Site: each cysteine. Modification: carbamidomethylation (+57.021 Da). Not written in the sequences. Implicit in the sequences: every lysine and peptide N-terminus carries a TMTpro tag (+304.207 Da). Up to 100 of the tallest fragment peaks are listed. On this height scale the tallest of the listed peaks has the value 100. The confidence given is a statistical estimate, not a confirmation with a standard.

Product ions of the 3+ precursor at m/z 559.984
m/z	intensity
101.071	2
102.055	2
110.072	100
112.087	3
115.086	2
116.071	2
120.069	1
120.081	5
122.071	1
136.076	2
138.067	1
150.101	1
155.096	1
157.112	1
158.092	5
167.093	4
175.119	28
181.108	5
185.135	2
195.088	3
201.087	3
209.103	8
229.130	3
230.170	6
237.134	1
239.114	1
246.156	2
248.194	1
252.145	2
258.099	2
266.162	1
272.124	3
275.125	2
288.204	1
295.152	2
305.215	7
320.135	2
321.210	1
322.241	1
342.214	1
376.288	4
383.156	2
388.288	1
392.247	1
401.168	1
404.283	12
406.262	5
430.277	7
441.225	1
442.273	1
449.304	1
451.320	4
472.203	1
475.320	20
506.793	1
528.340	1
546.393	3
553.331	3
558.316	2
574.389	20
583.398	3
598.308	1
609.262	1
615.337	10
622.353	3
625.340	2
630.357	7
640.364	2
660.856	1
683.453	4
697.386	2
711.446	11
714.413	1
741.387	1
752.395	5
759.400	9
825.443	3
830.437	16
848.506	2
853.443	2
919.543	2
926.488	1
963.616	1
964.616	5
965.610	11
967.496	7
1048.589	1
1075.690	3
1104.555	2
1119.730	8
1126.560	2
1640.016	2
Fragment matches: 175.119 [y1 +R] | 246.156 [y2 +A] | 430.277 [y4 +AL] | 630.357 [y6 +AE] | 759.400 [y7 +E] | 830.437 [y8 +A] | 967.496 [y9 +H] | 1104.555 [y10 +H] | 404.283 [b1 +V] | 475.320 [b2 +A] | 574.389 [b3 +V] | 711.446 [b4 +H] | 848.506 [b5 +H] | 919.543 [b6 +A] | 1048.589 [b7 +E] | 158.092 [y1-17] | 229.130 [y2-17] | 342.214 [y3-17] | 741.387 [y7-18] | 376.288 [a1] | 546.393 [a3] | 683.453 [a4] | 181.108 [int HA-28] | 201.087 [int AE] | 209.103 [int HA] | 237.134 [int VH] | 272.124 [int AEA] | 275.125 [int HH] | 401.168 [int AEAE] | 102.055 [E immonium] | 110.072 [H immonium] | 112.087 [R-17 immonium] | 305.215 [whole tag]
Putative IDs:
* VAVHHAEAEALAR 99%
PTMs: only the fixed ones | Calculated mass: 1676.9283 Da | Explained intensity: 67% | Backbone bonds with an ion: 10 of 12 | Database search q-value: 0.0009 | Taxon: Homo sapiens | Observed mass: 1676.930 Da | Order not shown by the fragments: A8-E9, A10-L11

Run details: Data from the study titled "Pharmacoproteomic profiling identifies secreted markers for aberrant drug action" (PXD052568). The sample was sourced from Homo sapiens. Experimental condition: strain: HepaRG. The protein sample was treated with trypsin for digestion.